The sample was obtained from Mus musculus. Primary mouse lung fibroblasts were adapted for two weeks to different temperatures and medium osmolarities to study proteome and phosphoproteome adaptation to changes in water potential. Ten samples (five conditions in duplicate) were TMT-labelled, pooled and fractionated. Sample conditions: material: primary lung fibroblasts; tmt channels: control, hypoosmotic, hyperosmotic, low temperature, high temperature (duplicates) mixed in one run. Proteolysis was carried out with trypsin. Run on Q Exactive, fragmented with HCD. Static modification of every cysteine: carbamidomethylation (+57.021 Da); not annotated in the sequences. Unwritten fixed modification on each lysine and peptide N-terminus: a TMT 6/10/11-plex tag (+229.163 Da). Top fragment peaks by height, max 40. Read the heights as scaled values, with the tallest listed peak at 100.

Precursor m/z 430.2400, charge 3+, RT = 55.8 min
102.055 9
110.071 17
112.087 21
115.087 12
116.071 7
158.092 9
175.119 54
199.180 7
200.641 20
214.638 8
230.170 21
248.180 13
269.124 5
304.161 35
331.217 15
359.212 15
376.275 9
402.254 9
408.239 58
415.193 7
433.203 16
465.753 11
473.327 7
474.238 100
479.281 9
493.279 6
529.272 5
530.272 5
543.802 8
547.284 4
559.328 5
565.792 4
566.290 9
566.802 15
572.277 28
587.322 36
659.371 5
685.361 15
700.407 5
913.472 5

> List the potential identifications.
EDLIREER (almost certain)

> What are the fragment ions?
{"imm(E)": 102.055, "imm(R-NH3)": 112.087, "y1-NH3": 158.092, "y1": 175.119, "intact tag": 230.170, "y2": 304.161, "a1": 331.217, "b1": 359.212, "y6++": 408.239, "y3-H2O": 415.193, "y3": 433.203, "y7++": 465.753, "b2": 474.238, "b6++": 493.279, "a3": 559.328, "y4-NH3": 572.277, "b3": 587.322, "y5-NH3": 685.361, "b4": 700.407, "y7-NH3": 913.472}

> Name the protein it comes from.
U5 small nuclear ribonucleoprotein 200 kDa helicase (Snrnp200, Q6P4T2), residues 369 to 376.

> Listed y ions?
y1, y2, y3, y6 and y7.